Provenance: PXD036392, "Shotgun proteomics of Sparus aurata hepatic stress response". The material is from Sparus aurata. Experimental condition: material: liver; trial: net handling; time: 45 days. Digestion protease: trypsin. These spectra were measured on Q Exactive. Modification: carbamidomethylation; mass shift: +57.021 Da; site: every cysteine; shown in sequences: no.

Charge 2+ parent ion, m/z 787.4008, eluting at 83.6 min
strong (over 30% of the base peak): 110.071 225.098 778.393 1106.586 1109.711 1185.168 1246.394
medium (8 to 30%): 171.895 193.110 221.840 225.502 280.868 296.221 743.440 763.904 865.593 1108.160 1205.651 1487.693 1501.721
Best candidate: HSGSVTFDEIVGVAR [fairly high]
Modified residues: none
Chemical formula: C68H108N20O23
Precursor error: -1.6 ppm
Matched intensity: 42%
Cleavages seen: 4 of 14
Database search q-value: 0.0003
Source protein: Large ribosomal subunit protein uL11 (RPL12, A0A671X718)
Order not fixed by the main ion series: H1-S2, G3-S4, T6-D8, E9-R15
Ion assignments: 110.071 -> immonium H; 225.098 -> b2; 743.440 -> y7; 778.393 -> parent-H2O 2+; 1106.586 -> y10; 1205.651 -> y11